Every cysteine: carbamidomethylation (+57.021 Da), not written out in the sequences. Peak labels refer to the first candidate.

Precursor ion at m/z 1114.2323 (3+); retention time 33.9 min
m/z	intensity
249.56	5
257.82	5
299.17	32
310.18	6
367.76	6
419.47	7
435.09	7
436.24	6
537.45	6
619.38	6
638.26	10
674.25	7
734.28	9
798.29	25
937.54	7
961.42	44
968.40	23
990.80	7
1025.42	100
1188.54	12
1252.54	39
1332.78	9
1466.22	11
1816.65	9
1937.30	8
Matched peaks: y6 = 638.26, y7 = 798.29, y9 = 968.40, y10 = 1025.42, y12 = 1252.54, b3 = 299.17, b10 = 937.54, y10-CH4SO = 961.42, y12-CH4SO = 1188.54
Match: INAIGGLNALKPDGAFYLFINIGGLCGGDSM(+15.99)R (confidence 60%)

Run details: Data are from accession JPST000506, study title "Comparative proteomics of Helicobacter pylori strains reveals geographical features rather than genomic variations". Sample conditions: organism: Helicobacter pylori. The protein sample was treated with trypsin for digestion.